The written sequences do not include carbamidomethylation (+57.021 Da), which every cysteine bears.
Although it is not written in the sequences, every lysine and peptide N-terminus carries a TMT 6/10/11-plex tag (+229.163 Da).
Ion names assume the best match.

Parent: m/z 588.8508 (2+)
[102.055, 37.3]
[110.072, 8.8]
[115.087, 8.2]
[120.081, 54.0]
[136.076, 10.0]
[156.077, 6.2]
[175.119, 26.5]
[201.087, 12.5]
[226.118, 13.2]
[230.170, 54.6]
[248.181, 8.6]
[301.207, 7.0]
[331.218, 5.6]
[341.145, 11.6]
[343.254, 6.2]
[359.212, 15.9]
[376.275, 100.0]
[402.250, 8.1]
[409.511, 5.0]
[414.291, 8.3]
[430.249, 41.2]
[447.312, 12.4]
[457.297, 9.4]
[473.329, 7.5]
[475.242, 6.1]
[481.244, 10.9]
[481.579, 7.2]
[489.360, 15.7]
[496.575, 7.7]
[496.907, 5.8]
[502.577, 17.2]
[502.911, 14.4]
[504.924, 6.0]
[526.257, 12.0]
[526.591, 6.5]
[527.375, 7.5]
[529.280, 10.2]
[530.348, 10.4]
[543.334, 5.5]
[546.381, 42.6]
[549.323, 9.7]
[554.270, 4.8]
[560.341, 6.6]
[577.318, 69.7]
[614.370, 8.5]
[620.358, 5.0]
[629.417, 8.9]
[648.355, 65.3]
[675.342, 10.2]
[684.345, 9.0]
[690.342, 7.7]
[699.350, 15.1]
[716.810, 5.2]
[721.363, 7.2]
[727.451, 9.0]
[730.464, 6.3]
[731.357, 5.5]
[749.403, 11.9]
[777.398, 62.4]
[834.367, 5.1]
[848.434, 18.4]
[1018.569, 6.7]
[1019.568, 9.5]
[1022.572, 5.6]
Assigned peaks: y1 +R = 175.119 | b1 +A = 301.207 | b2 +I = 414.291 | b3 +E = 543.334 | b4 +A = 614.370 | b5 +L = 727.451 | immonium E = 102.055 | immonium F = 120.081 | whole tag = 230.170
Rank 1: AIEALFQR
Reliability: good
Molecular formula: C51[13C]4H90N13[15N]O14
Monoisotopic mass: 1175.6865 Da
Precursor mass error: +0.4 ppm
Share of listed intensity explained: 20%
Cleavages seen: 6 of 7
Protein match: Uncharacterized protein (DQK91_10590, A0A6P1ZGX4)
Position in protein: 173-180
Organism: Oceanidesulfovibrio marinus
Measured neutral mass: 1175.687 Da

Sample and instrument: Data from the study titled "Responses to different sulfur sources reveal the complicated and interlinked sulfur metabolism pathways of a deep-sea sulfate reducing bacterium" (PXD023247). Biological source: Oceanidesulfovibrio marinus. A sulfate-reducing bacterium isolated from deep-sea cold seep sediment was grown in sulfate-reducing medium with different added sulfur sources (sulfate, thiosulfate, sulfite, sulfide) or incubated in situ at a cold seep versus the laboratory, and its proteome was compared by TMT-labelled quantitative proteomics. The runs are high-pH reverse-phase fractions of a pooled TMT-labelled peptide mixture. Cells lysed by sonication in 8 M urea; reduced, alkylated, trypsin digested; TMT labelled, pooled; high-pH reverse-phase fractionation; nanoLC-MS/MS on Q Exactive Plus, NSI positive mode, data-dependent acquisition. Sample details: run type: fraction series; strain: CS1; material: cells. Digestion protease: trypsin. How were the spectra acquired? On Q Exactive Plus, using HCD.